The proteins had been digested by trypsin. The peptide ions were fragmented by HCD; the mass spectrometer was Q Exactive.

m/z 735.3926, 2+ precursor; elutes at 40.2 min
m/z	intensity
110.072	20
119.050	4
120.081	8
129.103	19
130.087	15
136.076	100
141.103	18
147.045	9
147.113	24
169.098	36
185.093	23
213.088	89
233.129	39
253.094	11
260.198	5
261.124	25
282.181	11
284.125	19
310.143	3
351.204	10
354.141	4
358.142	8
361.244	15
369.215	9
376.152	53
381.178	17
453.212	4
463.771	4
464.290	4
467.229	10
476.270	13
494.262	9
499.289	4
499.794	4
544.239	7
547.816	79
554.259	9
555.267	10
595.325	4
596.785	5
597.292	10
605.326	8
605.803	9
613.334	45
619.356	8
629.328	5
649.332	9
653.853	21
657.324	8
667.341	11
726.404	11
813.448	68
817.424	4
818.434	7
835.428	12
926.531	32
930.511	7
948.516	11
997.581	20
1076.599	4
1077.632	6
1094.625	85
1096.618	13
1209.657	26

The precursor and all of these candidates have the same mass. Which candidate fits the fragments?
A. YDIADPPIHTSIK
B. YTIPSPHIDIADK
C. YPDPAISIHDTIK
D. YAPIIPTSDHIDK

The peptide is YPDPAISIHDTIK (C). A count of matched b and y ions gives 3 for A, 2 for B, 21 for C and 2 for D.

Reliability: 0.99
Assignments: 147.113 y1, 260.198 y2, 361.244 y3, 476.270 y4, 613.334 y5, 726.404 y6, 813.448 y7, 926.531 y8, 463.771 y8++, 997.581 y9, 499.289 y9++, 1094.625 y10, 547.816 y10++, 1209.657 y11, 605.326 y11++, 653.853 y12++, 261.124 b2, 376.152 b3, 544.239 b5, 657.324 b6, 555.267 b10++, 129.103 y1-H2O, 130.087 y1-NH3, 595.325 y5-H2O, 1076.599 y10-H2O, 358.142 b3-H2O, 596.785 b11-H2O++, 233.129 a2, 629.328 a6, 141.103 internal PA-CO, 169.098 internal PA, 185.093 internal PD-CO, 213.088 internal PD, 253.094 internal HD, 282.181 internal PAI, 284.125 internal DPA, 310.143 internal PDP, 354.141 internal HDT, 369.215 internal PAIS, 381.178 internal PDPA, 453.212 internal SIHD, 467.229 internal IHDT, 494.262 internal PDPAI, 619.356 internal PAISIH, 110.072 immonium H, 136.076 immonium Y, 499.794 y9++ isotope